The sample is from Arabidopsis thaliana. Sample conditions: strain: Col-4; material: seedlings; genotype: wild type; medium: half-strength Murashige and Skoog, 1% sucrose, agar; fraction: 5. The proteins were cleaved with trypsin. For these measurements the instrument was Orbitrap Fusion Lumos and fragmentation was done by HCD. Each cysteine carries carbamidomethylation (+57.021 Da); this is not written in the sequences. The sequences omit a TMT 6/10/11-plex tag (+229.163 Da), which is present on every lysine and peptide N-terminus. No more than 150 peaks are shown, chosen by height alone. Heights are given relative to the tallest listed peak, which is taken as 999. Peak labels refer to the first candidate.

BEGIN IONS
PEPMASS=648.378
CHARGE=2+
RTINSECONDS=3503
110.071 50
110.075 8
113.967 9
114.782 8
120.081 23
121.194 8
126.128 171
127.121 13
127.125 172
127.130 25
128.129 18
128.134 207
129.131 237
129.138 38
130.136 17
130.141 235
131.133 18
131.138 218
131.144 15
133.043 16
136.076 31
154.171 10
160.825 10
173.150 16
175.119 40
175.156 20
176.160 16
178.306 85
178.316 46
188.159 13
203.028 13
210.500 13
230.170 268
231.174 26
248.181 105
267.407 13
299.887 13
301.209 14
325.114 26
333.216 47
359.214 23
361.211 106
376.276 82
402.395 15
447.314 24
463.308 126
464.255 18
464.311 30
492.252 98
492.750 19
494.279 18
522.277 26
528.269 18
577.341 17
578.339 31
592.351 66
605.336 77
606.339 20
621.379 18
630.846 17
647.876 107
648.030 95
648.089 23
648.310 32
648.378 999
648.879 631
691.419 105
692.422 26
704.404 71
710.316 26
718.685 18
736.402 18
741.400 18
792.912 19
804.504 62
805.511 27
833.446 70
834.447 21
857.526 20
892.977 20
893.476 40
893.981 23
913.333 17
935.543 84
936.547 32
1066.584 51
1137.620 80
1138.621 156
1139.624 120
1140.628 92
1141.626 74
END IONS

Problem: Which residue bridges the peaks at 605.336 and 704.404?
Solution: Subtraction gives 99.068, which matches the residue mass of valine (V) (99.068).

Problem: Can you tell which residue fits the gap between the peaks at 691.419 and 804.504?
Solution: For a gap of 113.085, the match is leucine or isoleucine (L/I), with residue mass 113.084.

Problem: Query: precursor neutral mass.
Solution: A neutral mass of 1294.741 Da follows from (m/z − 1.00728) × 2.

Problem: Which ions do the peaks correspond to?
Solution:
- 648.378: parent^2+
- 648.879: parent^2+ M+1
- 230.170: whole tag
- 129.131: reporter ion
- 130.141: reporter ion
- 131.138: reporter ion
- 128.134: reporter ion
- 127.125: reporter ion
- 126.128: reporter ion
- 463.308: y2
- 361.211: b1
- 691.419: y4
- 492.252: b2
- 935.543: y6
- 376.276: y1
- 605.336: b3
- 704.404: b4
- 833.446: b5
- 592.351: y3
- 804.504: y5
- 333.216: a1
- 129.138: reporter ion
- 936.547: y6 M+1
- 464.311: y2 M+1
- 805.511: y5 M+1
- 231.174: whole tag M+1
- 692.422: y4 M+1
- 127.130: reporter ion
- 834.447: b5 M+1
- 606.339: b3 M+1
- 464.255: a2
- 131.133: reporter ion
- 128.129: reporter ion
- 130.136: reporter ion
- 577.341: a3
- 131.144: reporter ion
- 127.121: reporter ion

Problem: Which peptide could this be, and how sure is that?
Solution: MMIVESK, confident